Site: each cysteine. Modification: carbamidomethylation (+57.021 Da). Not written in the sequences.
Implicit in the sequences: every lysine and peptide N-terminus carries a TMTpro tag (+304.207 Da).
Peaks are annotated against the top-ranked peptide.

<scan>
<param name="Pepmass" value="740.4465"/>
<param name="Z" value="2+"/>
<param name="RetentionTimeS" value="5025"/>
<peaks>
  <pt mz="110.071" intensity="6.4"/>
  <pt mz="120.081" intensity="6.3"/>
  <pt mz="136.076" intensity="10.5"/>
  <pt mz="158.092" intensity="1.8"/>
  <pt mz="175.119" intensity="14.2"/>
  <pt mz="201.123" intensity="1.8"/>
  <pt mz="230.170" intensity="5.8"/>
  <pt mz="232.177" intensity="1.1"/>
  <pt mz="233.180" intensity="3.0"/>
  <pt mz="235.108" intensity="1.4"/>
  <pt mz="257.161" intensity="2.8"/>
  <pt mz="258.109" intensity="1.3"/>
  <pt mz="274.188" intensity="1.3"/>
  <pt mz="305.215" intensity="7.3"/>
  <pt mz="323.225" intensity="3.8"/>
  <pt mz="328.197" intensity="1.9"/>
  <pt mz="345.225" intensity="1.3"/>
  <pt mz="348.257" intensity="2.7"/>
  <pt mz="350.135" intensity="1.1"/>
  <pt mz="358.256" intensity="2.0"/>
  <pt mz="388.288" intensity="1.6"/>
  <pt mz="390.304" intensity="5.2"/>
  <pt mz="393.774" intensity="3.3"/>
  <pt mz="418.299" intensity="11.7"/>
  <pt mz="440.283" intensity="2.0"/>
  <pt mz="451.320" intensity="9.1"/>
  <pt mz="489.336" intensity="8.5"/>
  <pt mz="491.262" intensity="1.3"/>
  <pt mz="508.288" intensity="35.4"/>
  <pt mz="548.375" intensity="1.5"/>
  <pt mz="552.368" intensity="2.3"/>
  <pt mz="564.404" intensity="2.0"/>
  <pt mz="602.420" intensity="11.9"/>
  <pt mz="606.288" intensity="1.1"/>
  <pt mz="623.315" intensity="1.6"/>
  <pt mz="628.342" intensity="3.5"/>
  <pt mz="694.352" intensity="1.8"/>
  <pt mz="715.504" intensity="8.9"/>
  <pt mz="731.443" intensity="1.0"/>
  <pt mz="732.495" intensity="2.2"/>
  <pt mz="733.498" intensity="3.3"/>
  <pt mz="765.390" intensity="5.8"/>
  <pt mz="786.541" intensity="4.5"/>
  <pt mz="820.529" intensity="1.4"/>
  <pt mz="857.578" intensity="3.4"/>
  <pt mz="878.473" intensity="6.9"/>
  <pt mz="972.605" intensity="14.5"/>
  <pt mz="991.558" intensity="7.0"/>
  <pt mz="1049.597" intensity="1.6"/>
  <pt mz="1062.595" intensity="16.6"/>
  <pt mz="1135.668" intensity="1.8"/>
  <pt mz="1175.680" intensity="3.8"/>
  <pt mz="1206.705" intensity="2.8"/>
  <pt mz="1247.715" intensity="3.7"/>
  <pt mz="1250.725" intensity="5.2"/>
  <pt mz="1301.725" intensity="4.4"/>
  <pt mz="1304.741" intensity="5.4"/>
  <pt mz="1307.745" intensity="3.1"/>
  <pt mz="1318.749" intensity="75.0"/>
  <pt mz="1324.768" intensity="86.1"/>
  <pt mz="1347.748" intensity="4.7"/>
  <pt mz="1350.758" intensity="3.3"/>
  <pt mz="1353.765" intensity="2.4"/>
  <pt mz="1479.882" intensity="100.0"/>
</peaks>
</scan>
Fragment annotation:
175.119: y1 +R
274.188: y2 +V
345.225: y3 +A
508.288: y4 +Y
623.315: y5 +D
694.352: y6 +A
765.390: y7 +A
878.473: y8 +I
991.558: y9 +L
1062.595: y10 +A
418.299: b1 +L
489.336: b2 +A
602.420: b3 +L
715.504: b4 +I
786.541: b5 +A
857.578: b6 +A
972.605: b7 +D
1135.668: b8 +Y
1206.705: b9 +A
158.092: y1-NH3
257.161: y2-NH3
328.197: y3-NH3
491.262: y4-NH3
606.288: y5-NH3
390.304: a1
731.443: p-H2O 2+
1479.882: p
258.109: AAD internal
350.135: ADY internal
136.076: imm. Y
305.215: tag ion
Ranked matches:
#1 LALIAADYAVR: 99%
Modified residues: only the fixed ones
Error: +0.2 ppm
Cleavages seen: 10 of 10
Source protein: Sacsin (Sacs, D4A1D3)
Protein's organism: Rattus norvegicus
Order not fixed by the main ion series: none

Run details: This one is from Rattus norvegicus. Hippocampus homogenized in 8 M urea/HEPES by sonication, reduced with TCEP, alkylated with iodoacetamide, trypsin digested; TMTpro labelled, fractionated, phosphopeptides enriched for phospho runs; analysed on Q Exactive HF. Sample conditions: material: hippocampus; time: young adult (8 weeks old at start); tmt mix: ethanol gavage and water gavage rats; fraction: 15. The peptides come from proteins digested with trypsin. MS used: Q Exactive HF.